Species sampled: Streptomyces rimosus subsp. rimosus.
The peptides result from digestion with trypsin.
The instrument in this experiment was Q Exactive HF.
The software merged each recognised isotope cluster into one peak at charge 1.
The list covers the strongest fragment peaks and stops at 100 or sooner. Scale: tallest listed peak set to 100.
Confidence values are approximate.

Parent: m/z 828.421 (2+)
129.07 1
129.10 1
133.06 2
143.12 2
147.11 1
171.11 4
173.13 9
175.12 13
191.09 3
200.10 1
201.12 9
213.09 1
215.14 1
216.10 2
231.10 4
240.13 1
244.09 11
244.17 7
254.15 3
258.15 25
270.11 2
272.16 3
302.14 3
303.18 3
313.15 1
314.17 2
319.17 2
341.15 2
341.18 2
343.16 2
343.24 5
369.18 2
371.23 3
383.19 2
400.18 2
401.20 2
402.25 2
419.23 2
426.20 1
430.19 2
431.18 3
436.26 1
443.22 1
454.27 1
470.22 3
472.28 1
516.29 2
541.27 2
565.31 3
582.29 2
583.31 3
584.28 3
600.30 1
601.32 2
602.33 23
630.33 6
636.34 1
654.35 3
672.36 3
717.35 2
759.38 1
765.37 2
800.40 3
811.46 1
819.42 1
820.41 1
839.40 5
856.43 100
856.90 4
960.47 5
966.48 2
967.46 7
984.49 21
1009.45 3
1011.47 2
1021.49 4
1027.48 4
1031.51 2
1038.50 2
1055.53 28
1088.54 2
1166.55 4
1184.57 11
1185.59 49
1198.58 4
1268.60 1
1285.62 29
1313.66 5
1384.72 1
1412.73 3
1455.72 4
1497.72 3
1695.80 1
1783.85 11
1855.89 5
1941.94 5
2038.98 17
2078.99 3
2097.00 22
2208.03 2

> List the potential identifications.
SLGLTEAQPENNVQR (confident, 99%)

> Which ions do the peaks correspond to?
143.12 is int LG-CO, 171.11 is int LG, 173.13 is a2, 175.12 is y1, 200.10 is int AQ, 201.12 is b2, 213.09 is int TE-H2O, 215.14 is int LT, 216.10 is int EN-CO, 231.10 is int TE, 240.13 is b3-H2O, 244.09 is int EN, 254.15 is int GLT-H2O, 258.15 is b3, 272.16 is int GLT, 302.14 is int TEA, 303.18 is y2, 341.15 is int PEN, 343.24 is a4, 371.23 is b4, 401.20 is int GLTE, 402.25 is y3, 426.20 is int EAQP, 430.19 is int TEAQ, 454.27 is b5-H2O, 472.28 is b5, 516.29 is y4, 583.31 is b6-H2O, 584.28 is y10-NH3++, 601.32 is b6, 630.33 is y5, 654.35 is b7-H2O, 672.36 is b7, 759.38 is y6, 819.42 is precursor-H2O++, 839.40 is y7-NH3, 856.43 is y7, 966.48 is y8-H2O, 967.46 is y8-NH3, 984.49 is y8, 1038.50 is y9-NH3, 1055.53 is y9, 1184.57 is y10, 1268.60 is y11-NH3, 1285.62 is y11, 1455.72 is y13

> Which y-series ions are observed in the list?
y1, y2, y3, y4, y5, y6, y7, y8, y9, y10, y11 and y13.

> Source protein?
Methylmalonyl-CoA mutase (scpA1, A0ABY3YWQ3), residues 264 to 278.

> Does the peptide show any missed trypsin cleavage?
There are none.